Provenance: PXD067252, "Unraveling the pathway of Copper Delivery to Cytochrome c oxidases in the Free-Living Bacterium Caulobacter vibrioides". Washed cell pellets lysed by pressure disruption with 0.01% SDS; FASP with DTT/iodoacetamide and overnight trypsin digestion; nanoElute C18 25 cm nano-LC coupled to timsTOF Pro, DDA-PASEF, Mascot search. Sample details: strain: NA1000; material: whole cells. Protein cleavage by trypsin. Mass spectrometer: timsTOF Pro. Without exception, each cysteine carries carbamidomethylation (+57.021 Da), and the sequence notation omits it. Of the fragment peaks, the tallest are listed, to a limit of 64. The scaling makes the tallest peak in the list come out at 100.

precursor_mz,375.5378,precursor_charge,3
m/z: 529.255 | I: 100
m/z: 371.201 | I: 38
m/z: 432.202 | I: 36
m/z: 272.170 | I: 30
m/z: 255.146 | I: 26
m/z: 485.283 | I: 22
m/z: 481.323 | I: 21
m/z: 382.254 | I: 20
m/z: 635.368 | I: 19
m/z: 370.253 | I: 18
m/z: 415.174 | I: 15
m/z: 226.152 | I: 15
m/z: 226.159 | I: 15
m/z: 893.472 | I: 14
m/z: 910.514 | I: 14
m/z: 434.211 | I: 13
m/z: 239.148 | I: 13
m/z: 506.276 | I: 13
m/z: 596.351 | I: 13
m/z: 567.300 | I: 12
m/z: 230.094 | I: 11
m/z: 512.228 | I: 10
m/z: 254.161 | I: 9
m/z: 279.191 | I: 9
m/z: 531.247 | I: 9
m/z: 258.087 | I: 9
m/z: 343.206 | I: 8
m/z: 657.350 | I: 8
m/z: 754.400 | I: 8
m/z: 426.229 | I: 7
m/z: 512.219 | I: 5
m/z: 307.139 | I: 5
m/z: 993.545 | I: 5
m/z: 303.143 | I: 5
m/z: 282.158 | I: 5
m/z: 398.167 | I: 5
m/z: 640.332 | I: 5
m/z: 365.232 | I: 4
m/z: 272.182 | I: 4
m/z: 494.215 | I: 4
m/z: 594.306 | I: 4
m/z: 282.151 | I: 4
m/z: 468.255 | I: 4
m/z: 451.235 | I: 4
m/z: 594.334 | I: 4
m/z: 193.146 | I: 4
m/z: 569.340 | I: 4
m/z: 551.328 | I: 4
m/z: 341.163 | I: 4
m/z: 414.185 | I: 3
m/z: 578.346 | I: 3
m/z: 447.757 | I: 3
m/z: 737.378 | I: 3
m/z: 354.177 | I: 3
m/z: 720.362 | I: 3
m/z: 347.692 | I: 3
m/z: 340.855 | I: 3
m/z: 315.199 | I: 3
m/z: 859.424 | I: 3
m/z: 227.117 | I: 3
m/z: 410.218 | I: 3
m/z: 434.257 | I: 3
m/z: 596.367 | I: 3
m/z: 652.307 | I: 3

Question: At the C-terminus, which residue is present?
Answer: R, that is, arginine.

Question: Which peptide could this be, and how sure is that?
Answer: DVRPKPCPR (confident)

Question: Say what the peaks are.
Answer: internal PK (226.152), y2-H2O (254.161), y2-NH3 (255.146), y2 (272.170), a3 (343.206), b3-NH3 (354.177), b3 (371.201), internal RPK (382.254), y3-NH3 (415.174), y3 (432.202), b4-NH3 (451.235), b4 (468.255), internal VRPK (481.323), y4-NH3 (512.228), y4 (529.255), b5-H2O (578.346), b5 (596.351), y5-NH3 (640.332), y5 (657.350), y6-NH3 (737.378), y6 (754.400), y7-NH3 (893.472), y7 (910.514)

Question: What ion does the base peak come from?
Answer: The identity of the m/z 529.255 peak is y4: the last 4 residues (PCPR), charge 1+.